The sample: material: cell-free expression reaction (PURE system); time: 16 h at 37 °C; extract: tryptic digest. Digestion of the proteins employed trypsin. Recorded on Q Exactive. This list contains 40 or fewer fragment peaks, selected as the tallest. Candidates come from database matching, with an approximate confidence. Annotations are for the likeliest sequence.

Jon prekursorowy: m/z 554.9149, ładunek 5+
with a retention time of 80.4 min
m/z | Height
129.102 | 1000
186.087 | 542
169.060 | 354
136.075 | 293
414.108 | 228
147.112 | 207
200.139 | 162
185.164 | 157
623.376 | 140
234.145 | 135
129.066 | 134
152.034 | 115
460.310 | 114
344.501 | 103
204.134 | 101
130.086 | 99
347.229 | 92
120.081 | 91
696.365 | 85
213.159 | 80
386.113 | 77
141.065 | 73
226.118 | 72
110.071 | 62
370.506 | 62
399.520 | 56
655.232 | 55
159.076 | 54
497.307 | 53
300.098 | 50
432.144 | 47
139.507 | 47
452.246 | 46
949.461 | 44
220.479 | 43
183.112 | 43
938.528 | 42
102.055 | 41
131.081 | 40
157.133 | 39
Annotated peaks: 129.102 y1-H2O, 186.087 b2, 169.060 b2-NH3, 136.075 imm(Y), 147.112 y1, 200.139 internal-AK, 185.164 internal-VL-CO, 623.376 y5, 234.145 y2, 460.310 y4, 130.086 y1-NH3, 347.229 y3, 120.081 imm(F), 213.159 internal-VL, 141.065 internal-GT-H2O, 110.071 imm(H), 159.076 internal-GT, 497.307 internal-PGTIK, 452.246 b5-NH3, 102.055 imm(E), 131.081 internal-GT-CO
Matches:
1. GQVLAKPGTIKPHTKFESEVYILSK 0.90
Modified residues: none
Chemical formula: C128H208N32O36
Intensity explained: 73%
Bonds covered: 6 of 24
Protein match: Elongation factor Tu (tufA, P0A6N3)
Observed mass: 2769.538 Da